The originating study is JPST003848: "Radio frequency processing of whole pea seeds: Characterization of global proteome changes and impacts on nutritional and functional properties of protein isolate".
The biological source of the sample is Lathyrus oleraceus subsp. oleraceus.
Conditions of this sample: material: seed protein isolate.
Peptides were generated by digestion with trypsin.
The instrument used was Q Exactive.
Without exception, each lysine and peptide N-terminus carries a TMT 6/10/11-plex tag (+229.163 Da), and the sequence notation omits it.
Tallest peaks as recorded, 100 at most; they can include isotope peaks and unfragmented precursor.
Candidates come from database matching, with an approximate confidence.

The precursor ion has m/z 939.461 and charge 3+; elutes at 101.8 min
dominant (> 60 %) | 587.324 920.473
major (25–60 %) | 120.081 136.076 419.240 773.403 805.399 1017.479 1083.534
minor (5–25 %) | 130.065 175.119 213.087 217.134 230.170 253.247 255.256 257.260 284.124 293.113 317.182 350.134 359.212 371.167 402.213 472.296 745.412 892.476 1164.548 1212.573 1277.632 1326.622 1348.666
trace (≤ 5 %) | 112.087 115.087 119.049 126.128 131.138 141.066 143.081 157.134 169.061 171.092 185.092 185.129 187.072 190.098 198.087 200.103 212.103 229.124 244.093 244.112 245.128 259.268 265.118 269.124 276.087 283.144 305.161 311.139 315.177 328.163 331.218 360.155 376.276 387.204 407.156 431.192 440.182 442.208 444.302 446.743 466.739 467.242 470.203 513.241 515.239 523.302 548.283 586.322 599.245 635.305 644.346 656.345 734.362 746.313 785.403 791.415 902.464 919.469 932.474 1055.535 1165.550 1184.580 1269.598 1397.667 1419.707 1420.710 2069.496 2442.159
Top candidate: EIDWFYEGGAAAIFPDAWEPFR, high
Mods: only the fixed ones; Bond coverage: 19 of 21; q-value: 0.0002; Protein match: Proline iminopeptidase (KIW84_015630, A0A9D5H0P7); Location: 216-237; Measured neutral mass: 2815.361 Da; Residues the ladder does not order: P15-D16, P20-F21
Peak labels:
- 175.119: y1
- 419.240: y3
- 548.283: y4
- 734.362: y5
- 805.399: y6
- 1017.479: y8
- 1164.548: y9
- 1277.632: y10
- 1348.666: y11
- 1419.707: y12
- 359.212: b1
- 472.296: b2
- 587.324: b3
- 773.403: b4
- 920.473: b5
- 1083.534: b6
- 1212.573: b7
- 1269.598: b8
- 1326.622: b9
- 1397.667: b10
- 305.161: y2-17
- 402.213: y3-17
- 902.464: b5-18
- 331.218: a1
- 444.302: a2
- 745.412: a4
- 892.476: a5
- 1055.535: a6
- 1184.580: a7
- 115.087: internal AA-28
- 143.081: internal AA
- 157.134: internal AI-28
- 169.061: internal EG-18
- 185.092: internal PD-28
- 185.129: internal AI
- 187.072: internal EG
- 200.103: internal GAA
- 213.087: internal PD
- 217.134: internal FP-28
- 244.093: internal EGG
- 245.128: internal FP
- 265.118: internal YE-28
- 283.144: internal FY-28
- 284.124: internal PDA
- 293.113: internal YE
- 311.139: internal FY
- 350.134: internal YEG
- 360.155: internal FPD
- 407.156: internal YEGG
- 431.192: internal FPDA
- 440.182: internal FYE
- 470.203: internal PDAW
- 599.245: internal PDAWE
- 112.087: imm R-17
- 120.081: imm F
- 136.076: imm Y
- 230.170: cleaved tag
- 126.128: reporter
- 131.138: reporter
- 1165.550: y9 13C
- 1420.710: y12 13C